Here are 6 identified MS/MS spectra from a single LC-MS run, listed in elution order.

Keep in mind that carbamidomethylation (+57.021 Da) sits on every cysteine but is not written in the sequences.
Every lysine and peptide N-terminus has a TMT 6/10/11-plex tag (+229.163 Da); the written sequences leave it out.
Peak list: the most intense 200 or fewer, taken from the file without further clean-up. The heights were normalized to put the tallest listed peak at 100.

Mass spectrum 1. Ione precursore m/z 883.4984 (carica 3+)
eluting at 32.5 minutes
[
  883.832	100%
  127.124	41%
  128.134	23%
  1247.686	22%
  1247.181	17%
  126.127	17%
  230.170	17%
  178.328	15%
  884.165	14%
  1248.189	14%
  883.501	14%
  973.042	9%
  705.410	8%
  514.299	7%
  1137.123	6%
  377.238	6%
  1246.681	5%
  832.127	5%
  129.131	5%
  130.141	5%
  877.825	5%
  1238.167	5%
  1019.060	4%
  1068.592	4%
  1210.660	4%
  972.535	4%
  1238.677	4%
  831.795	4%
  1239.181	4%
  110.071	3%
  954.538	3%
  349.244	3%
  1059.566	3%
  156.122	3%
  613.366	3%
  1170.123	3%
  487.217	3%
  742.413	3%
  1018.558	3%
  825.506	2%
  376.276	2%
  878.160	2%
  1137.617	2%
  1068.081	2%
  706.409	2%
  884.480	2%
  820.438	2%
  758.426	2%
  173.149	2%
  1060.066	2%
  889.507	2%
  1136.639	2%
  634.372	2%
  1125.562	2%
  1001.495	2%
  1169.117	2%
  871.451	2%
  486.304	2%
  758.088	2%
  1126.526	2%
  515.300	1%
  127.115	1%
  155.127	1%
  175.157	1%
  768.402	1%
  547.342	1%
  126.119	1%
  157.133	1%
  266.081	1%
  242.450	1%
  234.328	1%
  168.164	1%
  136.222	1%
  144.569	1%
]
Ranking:
- FHVEEEGKGKDASGNK (confidence 0.99)
Modifications: only the fixed ones | Species: Homo sapiens | Order not fixed by the main ion series: E6-K10, G14-N15
Peaks accounted for: 110.07 is immonium H | 126.12 is tag reporter | 126.13 is tag reporter | 127.12 is tag reporter | 128.13 is tag reporter | 129.13 is tag reporter | 130.14 is tag reporter | 230.17 is intact tag | 349.24 is a1 | 376.28 is y1 | 377.24 is b1 | 486.30 is a2 | 514.30 is b2 | 515.30 is b2 13C | 547.34 is y3 | 613.37 is b3 | 634.37 is y4 | 705.41 is y5 | 706.41 is y5 13C | 742.41 is b4 | 758.09 is y15 3+ | 758.43 is y15 3+ 13C | 820.44 is y6 | 871.45 is b5 | 877.83 is precursor-NH3 3+ | 878.16 is precursor-NH3 3+ 13C | 883.50 is precursor 3+ | 889.51 is y11 2+ | 972.54 is b11 2+ | 973.04 is b11 2+ 13C | 1018.56 is y13 2+ | 1019.06 is y13 2+ 13C | 1059.57 is y14-NH3 2+ | 1060.07 is y14-NH3 2+ 13C | 1068.08 is y14 2+ | 1068.59 is y14 2+ 13C | 1136.64 is y15 2+ | 1137.12 is b15 2+ | 1137.62 is b15 2+ 13C

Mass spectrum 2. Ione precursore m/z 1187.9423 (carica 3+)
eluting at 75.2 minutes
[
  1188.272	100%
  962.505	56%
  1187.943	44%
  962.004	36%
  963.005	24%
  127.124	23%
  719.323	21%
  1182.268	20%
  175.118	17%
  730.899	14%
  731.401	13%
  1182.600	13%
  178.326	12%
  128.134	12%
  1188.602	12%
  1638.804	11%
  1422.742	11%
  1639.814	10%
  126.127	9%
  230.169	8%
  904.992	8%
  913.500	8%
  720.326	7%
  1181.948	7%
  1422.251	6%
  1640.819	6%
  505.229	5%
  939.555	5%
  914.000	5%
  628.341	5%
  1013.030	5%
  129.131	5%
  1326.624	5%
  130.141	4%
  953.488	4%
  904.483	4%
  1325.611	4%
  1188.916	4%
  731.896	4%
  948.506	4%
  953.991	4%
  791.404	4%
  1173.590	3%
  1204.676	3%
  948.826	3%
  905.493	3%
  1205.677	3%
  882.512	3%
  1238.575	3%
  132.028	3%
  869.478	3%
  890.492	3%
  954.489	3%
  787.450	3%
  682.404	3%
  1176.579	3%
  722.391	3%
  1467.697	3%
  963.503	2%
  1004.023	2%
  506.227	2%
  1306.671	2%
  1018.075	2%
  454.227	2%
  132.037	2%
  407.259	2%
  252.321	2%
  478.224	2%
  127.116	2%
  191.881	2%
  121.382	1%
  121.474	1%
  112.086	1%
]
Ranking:
- CDVDIRKDLYANTVLSGGSTM[+15.9949]YPGIADR (confidence 0.90)
Modifications: oxidation on M21 | Species: Homo sapiens | Order not fixed by the main ion series: C1-D2, V3-D4, I5-D8, L9-M21, P23-D27
Peaks accounted for: 112.09 is immonium R-NH3 | 126.13 is tag reporter | 127.12 is tag reporter | 128.13 is tag reporter | 129.13 is tag reporter | 130.14 is tag reporter | 175.12 is y1 | 230.17 is intact tag | 454.23 is PGIAD internal | 505.23 is b2 | 628.34 is y6 | 719.32 is b4 | 720.33 is b4 13C | 722.39 is b8-NH3 2+ | 730.90 is b8 2+ | 731.40 is b8 2+ 13C | 731.90 is b8 2+ 13C2 | 791.40 is y7 | 1182.27 is precursor-NH3 3+ | 1182.60 is precursor-NH3 3+ 13C | 1187.94 is precursor 3+ | 1188.27 is precursor 3+ 13C | 1188.60 is precursor 3+ 13C2 | 1422.25 is y24 2+ | 1422.74 is y24 2+ 13C

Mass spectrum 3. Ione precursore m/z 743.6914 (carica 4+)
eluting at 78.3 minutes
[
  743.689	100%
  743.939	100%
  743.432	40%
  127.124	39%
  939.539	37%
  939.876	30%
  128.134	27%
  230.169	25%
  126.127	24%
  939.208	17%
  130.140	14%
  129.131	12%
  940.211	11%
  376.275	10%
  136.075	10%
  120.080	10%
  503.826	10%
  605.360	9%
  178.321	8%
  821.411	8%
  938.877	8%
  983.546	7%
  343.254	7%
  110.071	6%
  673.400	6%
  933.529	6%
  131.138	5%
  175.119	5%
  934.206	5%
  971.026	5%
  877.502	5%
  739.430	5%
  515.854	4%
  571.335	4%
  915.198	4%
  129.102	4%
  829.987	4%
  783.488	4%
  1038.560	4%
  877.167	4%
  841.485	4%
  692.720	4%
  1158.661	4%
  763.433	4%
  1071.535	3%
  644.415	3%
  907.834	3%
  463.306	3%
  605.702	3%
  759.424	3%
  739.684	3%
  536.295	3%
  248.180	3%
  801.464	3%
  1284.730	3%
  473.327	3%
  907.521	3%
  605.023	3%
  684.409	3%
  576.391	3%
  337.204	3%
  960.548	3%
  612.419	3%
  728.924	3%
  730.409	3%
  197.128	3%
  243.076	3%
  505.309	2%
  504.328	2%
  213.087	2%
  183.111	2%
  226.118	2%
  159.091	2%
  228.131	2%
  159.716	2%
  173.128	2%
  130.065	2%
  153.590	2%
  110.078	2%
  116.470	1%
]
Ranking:
- LNNLVLFDKATYDKLCK (confidence 0.95)
Modifications: only the fixed ones | Species: Homo sapiens | Order not fixed by the main ion series: F7-D8, A10-T11, Y12-D13, K14-L15
Peaks accounted for: 120.08 is immonium F | 126.13 is tag reporter | 127.12 is tag reporter | 128.13 is tag reporter | 129.13 is tag reporter | 130.14 is tag reporter | 131.14 is tag reporter | 136.08 is immonium Y | 230.17 is intact tag | 343.25 is b1 | 376.28 is y1 | 503.83 is y4 2+ | 504.33 is y4 2+ 13C | 536.30 is y2 | 571.34 is b3 | 605.36 is y9 3+ | 684.41 is b4 | 692.72 is y11 3+ | 728.92 is y8 2+ | 730.41 is y12 3+ | 739.43 is precursor-NH3 4+ | 739.68 is precursor-NH3 4+ 13C | 743.69 is precursor 4+ | 743.94 is precursor 4+ 13C | 763.43 is y13 3+ | 783.49 is b5 | 877.17 is y16 3+ | 877.50 is y16 3+ 13C | 907.52 is y9 2+ | 983.55 is b13 2+ | 1158.66 is b8 | 1284.73 is y6

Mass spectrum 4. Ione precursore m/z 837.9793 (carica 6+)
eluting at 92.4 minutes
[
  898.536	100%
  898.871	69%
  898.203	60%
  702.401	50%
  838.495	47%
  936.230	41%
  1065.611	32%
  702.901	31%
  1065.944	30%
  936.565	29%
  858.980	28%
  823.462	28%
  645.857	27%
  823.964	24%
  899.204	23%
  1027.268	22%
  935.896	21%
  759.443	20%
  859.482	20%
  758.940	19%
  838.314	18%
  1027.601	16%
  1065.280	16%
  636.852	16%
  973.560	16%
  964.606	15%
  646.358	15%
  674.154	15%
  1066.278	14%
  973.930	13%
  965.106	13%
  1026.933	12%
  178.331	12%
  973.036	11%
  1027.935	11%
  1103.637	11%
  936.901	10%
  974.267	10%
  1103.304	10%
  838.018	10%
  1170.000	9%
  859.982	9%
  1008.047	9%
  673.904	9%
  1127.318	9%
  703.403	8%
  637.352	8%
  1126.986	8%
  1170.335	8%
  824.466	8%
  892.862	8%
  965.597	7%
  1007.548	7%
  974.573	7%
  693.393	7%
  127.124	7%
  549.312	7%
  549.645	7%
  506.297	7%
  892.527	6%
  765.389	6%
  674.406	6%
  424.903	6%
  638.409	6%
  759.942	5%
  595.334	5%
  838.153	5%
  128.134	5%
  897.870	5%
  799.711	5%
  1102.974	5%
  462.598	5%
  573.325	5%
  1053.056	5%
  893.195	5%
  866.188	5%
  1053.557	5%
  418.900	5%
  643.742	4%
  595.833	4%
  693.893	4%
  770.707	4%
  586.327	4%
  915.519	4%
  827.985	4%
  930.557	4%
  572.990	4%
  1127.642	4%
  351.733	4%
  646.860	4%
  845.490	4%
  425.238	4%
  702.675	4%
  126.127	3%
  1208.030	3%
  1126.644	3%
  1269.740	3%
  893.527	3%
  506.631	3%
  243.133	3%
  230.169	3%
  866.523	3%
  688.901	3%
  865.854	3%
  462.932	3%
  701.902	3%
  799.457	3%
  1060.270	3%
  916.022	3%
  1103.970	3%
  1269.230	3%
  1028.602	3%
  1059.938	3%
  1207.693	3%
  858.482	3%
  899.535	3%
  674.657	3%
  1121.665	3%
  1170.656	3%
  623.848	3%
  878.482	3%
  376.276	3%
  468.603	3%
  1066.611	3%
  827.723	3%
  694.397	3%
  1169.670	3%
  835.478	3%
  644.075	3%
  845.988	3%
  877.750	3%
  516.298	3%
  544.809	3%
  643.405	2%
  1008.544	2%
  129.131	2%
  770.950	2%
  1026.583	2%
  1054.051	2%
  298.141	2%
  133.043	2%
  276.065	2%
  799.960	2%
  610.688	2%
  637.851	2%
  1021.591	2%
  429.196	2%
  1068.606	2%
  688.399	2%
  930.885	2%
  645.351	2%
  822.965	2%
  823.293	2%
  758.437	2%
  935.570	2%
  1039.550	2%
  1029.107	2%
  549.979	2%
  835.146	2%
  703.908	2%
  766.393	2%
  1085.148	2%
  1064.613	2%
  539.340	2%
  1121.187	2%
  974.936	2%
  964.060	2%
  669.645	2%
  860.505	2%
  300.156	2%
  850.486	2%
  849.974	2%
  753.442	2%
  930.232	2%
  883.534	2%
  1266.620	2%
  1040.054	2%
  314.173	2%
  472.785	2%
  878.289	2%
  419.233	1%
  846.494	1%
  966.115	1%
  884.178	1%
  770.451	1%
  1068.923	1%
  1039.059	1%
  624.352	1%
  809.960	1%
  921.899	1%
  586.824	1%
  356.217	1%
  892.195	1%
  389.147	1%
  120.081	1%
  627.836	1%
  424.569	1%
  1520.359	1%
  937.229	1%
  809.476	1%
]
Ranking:
- KDGNASGTTLLEALDCILPPTRPTDKPLRLPLQDVYK (confidence 0.99)
Modifications: only the fixed ones | Order not fixed by the main ion series: K1-D2, G3-A5, P20-R22, P23-D25, K26-Q33
Peaks accounted for: 126.13 is tag reporter | 127.12 is tag reporter | 128.13 is tag reporter | 129.13 is tag reporter | 133.04 is immonium C(cam) | 230.17 is intact tag | 243.13 is LE internal | 276.07 is DC internal | 300.16 is ALD internal | 314.17 is LEA internal | 351.73 is b2 2+ | 356.22 is LLE internal | 376.28 is y1 | 389.15 is LDC internal | 429.20 is EALD internal | 472.79 is b5 2+ | 516.30 is b6 2+ | 539.34 is y2 | 544.81 is b7 2+ | 549.31 is PPTRP internal | 586.33 is b8-H2O 2+ | 586.82 is b8-H2O 2+ 13C | 595.33 is b8 2+ | 595.83 is b8 2+ 13C | 636.85 is b9-H2O 2+ | 637.35 is b9-H2O 2+ 13C | 637.85 is b9-H2O 2+ 13C2 | 638.41 is y3 | 643.41 is y12 3+ | 643.74 is y12 3+ 13C | 644.08 is y12 3+ 13C2 | 645.86 is b9 2+ | 646.36 is b9 2+ 13C | 646.86 is b9 2+ 13C2 | 693.39 is b10-H2O 2+ | 693.89 is b10-H2O 2+ 13C | 694.40 is b10-H2O 2+ 13C2 | 702.40 is b10 2+ | 702.90 is b10 2+ 13C | 703.40 is b10 2+ 13C2 | 703.91 is b10 2+ 13C3 | 753.44 is y4 | 758.94 is b11 2+ | 759.44 is b11 2+ 13C | 759.94 is b11 2+ 13C2 | 823.46 is b12 2+ | 823.96 is b12 2+ 13C | 824.47 is b12 2+ 13C2 | 835.15 is precursor-NH3 6+ | 849.97 is b13-H2O 2+ | 858.98 is b13 2+ | 859.48 is b13 2+ 13C | 859.98 is b13 2+ 13C2 | 865.85 is y18 3+ | 866.19 is y18 3+ 13C | 866.52 is y18 3+ 13C2 | 898.20 is y19 3+ | 898.54 is y19 3+ 13C | 898.87 is y19 3+ 13C2 | 899.20 is y19 3+ 13C3 | 915.52 is b14 2+ | 916.02 is b14 2+ 13C | 935.90 is y20 3+ | 936.23 is y20 3+ 13C | 936.57 is y20 3+ 13C2 | 936.90 is y20 3+ 13C3 | 964.61 is y12 2+ | 965.11 is y12 2+ 13C | 973.04 is b15 2+ | 1026.93 is y22 3+ | 1027.27 is y22 3+ 13C | 1027.60 is y22 3+ 13C2 | 1027.94 is y22 3+ 13C3 | 1053.06 is b16 2+ | 1053.56 is b16 2+ 13C | 1054.05 is b16 2+ 13C2 | 1065.28 is y23 3+ | 1065.61 is y23 3+ 13C | 1065.94 is y23 3+ 13C2 | 1066.28 is y23 3+ 13C3 | 1102.97 is y24 3+ | 1103.30 is y24 3+ 13C | 1103.64 is y24 3+ 13C2 | 1103.97 is y24 3+ 13C3 | 1121.19 is y15 2+ | 1126.64 is y25 3+ | 1126.99 is y25 3+ 13C | 1127.32 is y25 3+ 13C2 | 1169.67 is y26 3+ | 1170.00 is y26 3+ 13C | 1170.34 is y26 3+ 13C2

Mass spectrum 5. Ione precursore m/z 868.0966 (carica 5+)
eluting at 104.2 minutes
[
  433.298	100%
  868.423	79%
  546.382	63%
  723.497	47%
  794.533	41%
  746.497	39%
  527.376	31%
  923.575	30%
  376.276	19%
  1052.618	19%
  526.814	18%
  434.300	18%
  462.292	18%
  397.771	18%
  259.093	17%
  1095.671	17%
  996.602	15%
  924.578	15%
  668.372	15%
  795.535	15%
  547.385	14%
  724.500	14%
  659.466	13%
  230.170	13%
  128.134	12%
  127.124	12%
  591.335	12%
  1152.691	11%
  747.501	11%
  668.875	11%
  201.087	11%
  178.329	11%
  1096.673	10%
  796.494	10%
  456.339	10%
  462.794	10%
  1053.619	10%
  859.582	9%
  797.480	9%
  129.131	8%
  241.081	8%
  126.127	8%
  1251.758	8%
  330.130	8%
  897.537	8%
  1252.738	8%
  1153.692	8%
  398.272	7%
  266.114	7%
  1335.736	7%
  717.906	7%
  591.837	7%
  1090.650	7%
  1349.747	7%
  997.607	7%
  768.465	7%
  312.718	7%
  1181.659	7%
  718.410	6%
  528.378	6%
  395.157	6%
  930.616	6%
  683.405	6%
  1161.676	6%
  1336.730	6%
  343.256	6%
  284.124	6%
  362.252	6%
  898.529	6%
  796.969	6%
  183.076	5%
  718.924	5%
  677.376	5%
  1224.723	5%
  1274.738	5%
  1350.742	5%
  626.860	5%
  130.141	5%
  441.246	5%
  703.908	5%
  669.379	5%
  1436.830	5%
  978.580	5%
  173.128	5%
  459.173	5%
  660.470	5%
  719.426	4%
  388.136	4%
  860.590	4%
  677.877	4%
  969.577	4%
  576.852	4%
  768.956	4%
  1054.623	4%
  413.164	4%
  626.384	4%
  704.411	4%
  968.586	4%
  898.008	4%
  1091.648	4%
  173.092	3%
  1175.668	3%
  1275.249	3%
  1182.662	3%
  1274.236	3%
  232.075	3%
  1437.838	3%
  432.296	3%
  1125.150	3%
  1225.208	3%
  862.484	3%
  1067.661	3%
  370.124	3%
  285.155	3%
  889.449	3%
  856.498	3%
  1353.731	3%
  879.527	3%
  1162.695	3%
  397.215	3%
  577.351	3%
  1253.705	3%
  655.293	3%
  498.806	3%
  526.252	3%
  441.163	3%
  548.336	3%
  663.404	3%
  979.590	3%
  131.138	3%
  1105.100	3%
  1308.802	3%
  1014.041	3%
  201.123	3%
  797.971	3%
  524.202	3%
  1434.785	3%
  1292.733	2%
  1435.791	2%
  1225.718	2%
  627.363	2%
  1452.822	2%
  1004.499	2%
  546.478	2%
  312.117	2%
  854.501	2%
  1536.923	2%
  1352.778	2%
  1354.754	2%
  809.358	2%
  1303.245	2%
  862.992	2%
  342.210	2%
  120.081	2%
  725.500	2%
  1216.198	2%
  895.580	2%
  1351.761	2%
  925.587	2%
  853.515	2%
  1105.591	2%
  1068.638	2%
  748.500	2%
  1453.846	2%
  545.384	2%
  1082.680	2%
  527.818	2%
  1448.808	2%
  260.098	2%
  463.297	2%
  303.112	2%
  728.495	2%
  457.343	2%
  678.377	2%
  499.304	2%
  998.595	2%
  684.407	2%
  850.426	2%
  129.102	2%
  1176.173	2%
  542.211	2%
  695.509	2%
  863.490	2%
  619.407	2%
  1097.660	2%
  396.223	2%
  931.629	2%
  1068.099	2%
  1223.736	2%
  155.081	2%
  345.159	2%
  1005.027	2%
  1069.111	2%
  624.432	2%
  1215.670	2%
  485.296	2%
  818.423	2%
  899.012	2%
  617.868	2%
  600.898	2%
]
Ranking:
- LIAPVAEEEATVPNNKITVVGVGQVGMACAISILGK (confidence 0.99)
Modifications: only the fixed ones | Species: Homo sapiens | Order not fixed by the main ion series: A10-V12, P13-V20, G21-Q24, M27-A28
Peaks accounted for: 126.13 is tag reporter | 127.12 is tag reporter | 128.13 is tag reporter | 129.13 is tag reporter | 130.14 is tag reporter | 131.14 is tag reporter | 155.08 is AT-H2O internal | 173.09 is AT internal | 173.13 is TV-CO internal | 183.08 is AE-H2O internal | 201.09 is AE internal | 201.12 is TV internal | 230.17 is intact tag | 232.08 is AC internal | 241.08 is EE-H2O internal | 259.09 is EE internal | 260.10 is EE internal 13C | 285.16 is VGQ internal | 303.11 is ACA internal | 312.12 is AEE-H2O internal | 330.13 is AEE internal | 343.26 is b1 | 345.16 is CAI internal | 370.12 is EEE-H2O internal | 376.28 is y1 | 388.14 is EEE internal | 433.30 is y2 | 434.30 is y2 13C | 456.34 is b2 | 457.34 is b2 13C | 459.17 is AEEE internal | 526.25 is PVAEE internal | 527.38 is b3 | 528.38 is b3 13C | 546.38 is y3 | 547.39 is y3 13C | 624.43 is b4 | 655.29 is PVAEEE internal | 659.47 is y4 | 660.47 is y4 13C | 683.41 is PNNK internal | 684.41 is PNNK internal 13C | 723.50 is b5 | 724.50 is b5 13C | 725.50 is b5 13C2 | 746.50 is y5 | 747.50 is y5 13C | 748.50 is y5 13C2 | 794.53 is b6 | 795.54 is b6 13C | 796.49 is PNNKI internal | 859.58 is y6 | 860.59 is y6 13C | 895.58 is a7 | 897.54 is PNNKIT internal | 923.58 is b7 | 924.58 is b7 13C | 925.59 is b7 13C2 | 930.62 is y7 | 1052.62 is b8 | 1053.62 is b8 13C | 1054.62 is b8 13C2 | 1090.65 is y8 | 1091.65 is y8 13C | 1181.66 is b9 | 1182.66 is b9 13C | 1216.20 is b19-NH3 2+ | 1274.24 is b20 2+ | 1274.74 is b20 2+ 13C | 1275.25 is b20 2+ 13C2 | 1292.73 is y10 | 1335.74 is b11-H2O | 1336.73 is b11-H2O 13C | 1349.75 is y11 | 1350.74 is y11 13C | 1448.81 is y12 | 1452.82 is b12

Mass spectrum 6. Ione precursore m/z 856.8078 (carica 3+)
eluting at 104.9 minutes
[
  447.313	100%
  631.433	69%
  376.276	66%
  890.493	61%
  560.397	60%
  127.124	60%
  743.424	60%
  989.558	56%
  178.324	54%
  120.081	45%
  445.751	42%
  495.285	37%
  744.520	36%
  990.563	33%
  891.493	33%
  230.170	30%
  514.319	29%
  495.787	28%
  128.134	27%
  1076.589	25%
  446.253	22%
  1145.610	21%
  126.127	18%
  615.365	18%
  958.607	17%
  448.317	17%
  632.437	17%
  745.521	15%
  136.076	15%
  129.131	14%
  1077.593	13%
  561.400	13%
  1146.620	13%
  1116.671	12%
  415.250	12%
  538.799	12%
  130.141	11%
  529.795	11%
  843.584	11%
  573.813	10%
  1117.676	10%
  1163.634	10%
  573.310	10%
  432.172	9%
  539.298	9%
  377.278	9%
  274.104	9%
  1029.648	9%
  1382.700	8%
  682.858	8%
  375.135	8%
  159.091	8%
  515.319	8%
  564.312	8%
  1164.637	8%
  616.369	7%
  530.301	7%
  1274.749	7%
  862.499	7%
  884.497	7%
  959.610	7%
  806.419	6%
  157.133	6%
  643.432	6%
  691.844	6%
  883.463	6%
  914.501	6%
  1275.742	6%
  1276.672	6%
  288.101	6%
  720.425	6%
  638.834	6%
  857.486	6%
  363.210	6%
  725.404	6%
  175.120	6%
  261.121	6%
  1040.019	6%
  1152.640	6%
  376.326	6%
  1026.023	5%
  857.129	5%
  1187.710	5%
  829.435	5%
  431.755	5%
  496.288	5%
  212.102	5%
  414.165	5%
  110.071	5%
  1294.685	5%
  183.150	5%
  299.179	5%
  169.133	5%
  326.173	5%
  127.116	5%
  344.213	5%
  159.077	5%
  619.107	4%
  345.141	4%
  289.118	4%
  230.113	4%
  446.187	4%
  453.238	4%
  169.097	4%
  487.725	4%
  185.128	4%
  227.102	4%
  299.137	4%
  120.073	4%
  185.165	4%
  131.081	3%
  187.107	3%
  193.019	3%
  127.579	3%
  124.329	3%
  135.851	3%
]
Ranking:
- NAVTQFVSSMSASADVLALAK (confidence 0.99)
Modifications: only the fixed ones | Order not fixed by the main ion series: none
Peaks accounted for: 120.08 is immonium F | 126.13 is tag reporter | 127.12 is tag reporter | 128.13 is tag reporter | 129.13 is tag reporter | 130.14 is tag reporter | 131.08 is SA-CO internal | 157.13 is LA-CO internal | 159.08 is SA internal | 169.10 is VS-H2O internal | 185.13 is LA internal | 187.11 is VS internal | 212.10 is TQ-H2O internal | 230.11 is TQ internal | 230.17 is intact tag | 274.10 is SAD internal | 344.21 is b1 | 345.14 is ASAD internal | 376.28 is y1 | 377.28 is y1 13C | 415.25 is b2 | 447.31 is y2 | 448.32 is y2 13C | 514.32 is b3 | 515.32 is b3 13C | 560.40 is y3 | 561.40 is y3 13C | 615.37 is b4 | 616.37 is b4 13C | 631.43 is y4 | 632.44 is y4 13C | 743.42 is b5 | 744.52 is y5 | 745.52 is y5 13C | 843.58 is y6 | 862.50 is a6 | 890.49 is b6 | 891.49 is b6 13C | 958.61 is y7 | 959.61 is y7 13C | 989.56 is b7 | 990.56 is b7 13C | 1029.65 is y8 | 1076.59 is b8 | 1077.59 is b8 13C | 1116.67 is y9 | 1117.68 is y9 13C | 1145.61 is b9-H2O | 1146.62 is b9-H2O 13C | 1163.63 is b9 | 1164.64 is b9 13C | 1187.71 is y10 | 1274.75 is y11 | 1275.74 is y11 13C

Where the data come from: Source organism: Homo sapiens. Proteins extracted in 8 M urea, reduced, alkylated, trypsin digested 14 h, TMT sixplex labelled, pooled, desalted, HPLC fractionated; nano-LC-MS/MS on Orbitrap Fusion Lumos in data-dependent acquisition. Sample conditions: material: cultured cells. Proteolytic enzyme: trypsin. The instrument was Orbitrap Fusion Lumos, and the fragmentation method was HCD.